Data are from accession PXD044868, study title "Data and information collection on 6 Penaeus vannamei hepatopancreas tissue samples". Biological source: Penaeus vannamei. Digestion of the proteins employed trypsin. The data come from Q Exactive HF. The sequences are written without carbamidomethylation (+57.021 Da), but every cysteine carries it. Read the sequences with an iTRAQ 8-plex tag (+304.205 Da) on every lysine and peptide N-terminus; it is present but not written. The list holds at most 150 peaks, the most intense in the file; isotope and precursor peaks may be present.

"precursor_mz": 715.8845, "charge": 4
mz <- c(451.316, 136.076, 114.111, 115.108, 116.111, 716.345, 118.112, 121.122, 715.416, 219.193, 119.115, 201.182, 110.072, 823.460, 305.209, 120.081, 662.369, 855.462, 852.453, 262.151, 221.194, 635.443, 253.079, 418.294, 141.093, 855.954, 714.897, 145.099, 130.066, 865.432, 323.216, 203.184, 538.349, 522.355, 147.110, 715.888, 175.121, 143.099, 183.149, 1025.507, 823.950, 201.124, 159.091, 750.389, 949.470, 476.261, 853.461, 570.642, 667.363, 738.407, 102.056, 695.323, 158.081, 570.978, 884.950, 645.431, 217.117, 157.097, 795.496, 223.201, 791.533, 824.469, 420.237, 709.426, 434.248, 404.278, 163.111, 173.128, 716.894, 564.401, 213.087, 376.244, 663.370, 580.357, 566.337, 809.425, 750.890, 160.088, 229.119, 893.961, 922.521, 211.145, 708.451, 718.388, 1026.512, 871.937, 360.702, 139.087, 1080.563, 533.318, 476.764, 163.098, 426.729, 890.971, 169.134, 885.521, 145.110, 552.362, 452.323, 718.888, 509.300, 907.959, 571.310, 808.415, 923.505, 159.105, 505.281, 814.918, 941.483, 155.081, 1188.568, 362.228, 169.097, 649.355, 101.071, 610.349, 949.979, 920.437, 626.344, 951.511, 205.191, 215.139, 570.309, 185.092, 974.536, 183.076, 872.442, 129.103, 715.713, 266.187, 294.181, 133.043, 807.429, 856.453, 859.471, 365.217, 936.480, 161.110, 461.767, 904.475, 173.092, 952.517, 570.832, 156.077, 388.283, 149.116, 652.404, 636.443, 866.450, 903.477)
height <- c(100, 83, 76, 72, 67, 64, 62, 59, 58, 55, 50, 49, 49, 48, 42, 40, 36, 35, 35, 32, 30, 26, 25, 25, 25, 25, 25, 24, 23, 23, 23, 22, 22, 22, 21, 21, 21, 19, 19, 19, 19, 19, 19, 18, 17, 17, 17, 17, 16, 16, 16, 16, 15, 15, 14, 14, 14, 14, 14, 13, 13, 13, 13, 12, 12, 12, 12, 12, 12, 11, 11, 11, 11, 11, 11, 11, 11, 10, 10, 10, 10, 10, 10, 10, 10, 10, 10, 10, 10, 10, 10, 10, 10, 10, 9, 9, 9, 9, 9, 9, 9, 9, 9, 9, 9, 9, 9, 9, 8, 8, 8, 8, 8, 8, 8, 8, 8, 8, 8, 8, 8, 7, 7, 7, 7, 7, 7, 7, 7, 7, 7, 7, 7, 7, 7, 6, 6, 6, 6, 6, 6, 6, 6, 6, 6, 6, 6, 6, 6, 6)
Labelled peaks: 451.32 y1, 505.28 y6++, 626.34 y8++, 750.39 y10++, 855.46 y12++, 570.64 y12+++, 890.97 y13++, 509.30 b2, 667.36 b4, 738.41 b5, 852.45 b6, 951.51 b7, 1080.56 b8, 718.39 y10-CH4SO++, 823.46 y12-CH4SO++, 649.36 b4-H2O, 102.06 imm(E), 305.21 whole tag, 114.11 tag reporter, 115.11 tag reporter, 116.11 tag reporter, 118.11 tag reporter, 119.12 tag reporter, 121.12 tag reporter, 452.32 y1 isotope, 570.98 y12+++ isotope, 571.31 y12+++ 2nd isotope, 718.89 y10-CH4SO++ isotope, 750.89 y10++ isotope, 853.46 b6 isotope, 952.52 b7 isotope
Hits:
1) FGGTANVEAPLTM[+15.9949]IEGEESRK (probable, 90%)
Modifications: oxidation on M13 | Calculated mass: 2859.4898 Da | Intensity explained: 33% | Cleavages seen: 11 of 20 | Protein match: VWFA domain-containing protein (C7M84_015310, A0A423SR26) | Neutral mass: 2859.509 Da | Stretches of unproven order: F1-G2, G3-T4, P10-L11, T12-M13, I14-E15, G16-R20